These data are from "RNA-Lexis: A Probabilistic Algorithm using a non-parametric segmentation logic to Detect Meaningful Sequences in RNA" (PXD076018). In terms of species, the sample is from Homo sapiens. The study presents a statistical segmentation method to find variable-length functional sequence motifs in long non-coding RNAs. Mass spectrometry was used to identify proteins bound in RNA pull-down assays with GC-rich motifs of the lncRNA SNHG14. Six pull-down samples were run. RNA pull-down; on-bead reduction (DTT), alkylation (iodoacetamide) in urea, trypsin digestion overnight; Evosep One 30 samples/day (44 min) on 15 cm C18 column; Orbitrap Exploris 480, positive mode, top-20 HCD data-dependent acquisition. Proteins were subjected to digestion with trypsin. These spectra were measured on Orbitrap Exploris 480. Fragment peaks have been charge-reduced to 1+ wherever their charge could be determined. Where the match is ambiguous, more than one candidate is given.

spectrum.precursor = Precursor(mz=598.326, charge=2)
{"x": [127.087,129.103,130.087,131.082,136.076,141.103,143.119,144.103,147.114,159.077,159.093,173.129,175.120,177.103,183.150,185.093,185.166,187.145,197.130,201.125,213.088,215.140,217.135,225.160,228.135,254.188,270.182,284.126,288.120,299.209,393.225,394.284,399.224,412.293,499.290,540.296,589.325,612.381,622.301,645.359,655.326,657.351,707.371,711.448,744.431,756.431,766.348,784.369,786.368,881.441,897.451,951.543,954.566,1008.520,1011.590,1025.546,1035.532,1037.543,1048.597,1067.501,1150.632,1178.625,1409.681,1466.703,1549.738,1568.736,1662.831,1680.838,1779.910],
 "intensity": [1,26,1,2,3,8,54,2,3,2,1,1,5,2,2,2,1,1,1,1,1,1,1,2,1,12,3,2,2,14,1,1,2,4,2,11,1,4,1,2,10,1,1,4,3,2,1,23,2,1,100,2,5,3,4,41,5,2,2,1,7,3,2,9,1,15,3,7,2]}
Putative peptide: [+57.0215]-LKLEDFFAR
Reliability: 0.80
Other possibilities: anything else, 0.20
Precursor neutral mass: 1194.637 Da
Ions assigned:
- a1, 143.119
- y1, 175.120
- b2, 299.209
- y3, 393.225
- b3-H2O, 394.284
- b3, 412.293
- y4, 540.296
- prec-H2O++, 589.325
- y5, 655.326
- y6, 784.369
- y7, 897.451
- y8-NH3, 1008.520
- y8, 1025.546